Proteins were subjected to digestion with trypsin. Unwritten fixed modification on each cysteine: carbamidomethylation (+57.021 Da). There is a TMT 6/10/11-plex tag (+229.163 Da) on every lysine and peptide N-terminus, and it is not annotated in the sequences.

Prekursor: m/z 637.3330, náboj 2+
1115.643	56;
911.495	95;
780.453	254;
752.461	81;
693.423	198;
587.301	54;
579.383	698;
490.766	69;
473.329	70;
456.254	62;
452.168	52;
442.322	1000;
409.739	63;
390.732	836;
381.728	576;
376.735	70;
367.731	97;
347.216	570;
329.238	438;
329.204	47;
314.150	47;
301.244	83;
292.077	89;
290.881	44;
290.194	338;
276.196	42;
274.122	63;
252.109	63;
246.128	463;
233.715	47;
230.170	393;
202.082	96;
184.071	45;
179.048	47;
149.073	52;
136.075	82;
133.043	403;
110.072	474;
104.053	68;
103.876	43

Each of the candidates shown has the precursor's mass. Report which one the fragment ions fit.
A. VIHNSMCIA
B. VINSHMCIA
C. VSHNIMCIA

Which one? A, VIHNSMCIA. The number of matched b and y ions is 9 for A, 6 for B and 5 for C.

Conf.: 95%
Fragment assignments:
M immonium 104.053
H immonium 110.072
C(cam) immonium 133.043
internal-NS-H2O 184.071
internal-NS 202.082
tag ion 230.170
internal-CI-CO 246.128
internal-HN 252.109
internal-CI 274.122
internal-MC 292.077
a1 301.244
b1 329.238
b4++ 347.216
b5-H2O++ 381.728
b5++ 390.732
b2 442.322
b6++ 456.254
b3 579.383
b4 693.423
a5 752.461
b5 780.453
b6 911.495